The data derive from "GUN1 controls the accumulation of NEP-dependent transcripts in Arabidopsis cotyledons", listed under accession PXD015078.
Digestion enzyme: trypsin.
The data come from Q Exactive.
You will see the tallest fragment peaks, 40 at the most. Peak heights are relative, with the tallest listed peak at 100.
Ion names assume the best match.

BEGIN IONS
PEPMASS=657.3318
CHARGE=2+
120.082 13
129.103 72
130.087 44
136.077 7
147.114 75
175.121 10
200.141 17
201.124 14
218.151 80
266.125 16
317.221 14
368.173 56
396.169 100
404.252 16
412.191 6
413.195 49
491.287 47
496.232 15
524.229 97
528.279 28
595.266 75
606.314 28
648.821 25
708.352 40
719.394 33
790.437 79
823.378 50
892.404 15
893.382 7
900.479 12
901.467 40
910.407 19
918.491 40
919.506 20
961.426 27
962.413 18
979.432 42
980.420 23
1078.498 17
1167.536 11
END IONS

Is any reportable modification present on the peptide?
Yes, this peptide carries cyclisation to pyroglutamate on the N-terminus.

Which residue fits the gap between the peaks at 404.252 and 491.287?
The difference is 87.035, which corresponds to serine (S), residue mass 87.032.

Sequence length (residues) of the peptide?
The peptide is 12 residues long.

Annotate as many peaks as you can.
147.11 [y1 +K] | 218.15 [y2 +A] | 317.22 [y3 +V] | 404.25 [y4 +S] | 491.29 [y5 +S] | 606.31 [y6 +D] | 719.39 [y7 +L] | 790.44 [y8 +A] | 918.49 [y9 +Q] | 528.28 [y10++ +H] | 396.17 [b3 +[Gln->pyro-Glu]-QFH] | 524.23 [b4 +Q] | 595.27 [b5 +A] | 708.35 [b6 +L] | 823.38 [b7 +D] | 412.19 [b7++] | 910.41 [b8 +S] | 1167.54 [b11 +SVA] | 129.10 [y1-H2O] | 130.09 [y1-NH3] | 200.14 [y2-H2O] | 201.12 [y2-NH3] | 900.48 [y9-H2O] | 901.47 [y9-NH3] | 892.40 [b8-H2O] | 893.38 [b8-NH3] | 979.43 [b9-H2O] | 980.42 [b9-NH3] | 1078.50 [b10-H2O] | 368.17 [a3] | 496.23 [a4] | 648.82 [precursor-NH3++] | 266.13 [internal HQ] | 413.20 [internal FHQ] | 120.08 [imm. F]

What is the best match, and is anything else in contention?
* [Gln->pyro-Glu]-QFHQALDSSVAK (near certain)

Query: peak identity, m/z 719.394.
m/z 719.394, ion y7, the last 7 residues (LDSSVAK), charge 1+.

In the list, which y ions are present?
y1, y2, y3, y4, y5, y6, y7, y8, y9 and y10.

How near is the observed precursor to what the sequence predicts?
The deviation from the calculated m/z of 657.3279 is +6.0 ppm.

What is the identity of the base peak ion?
m/z 396.169, ion b3, the first 3 residues (QFH), charge 1+.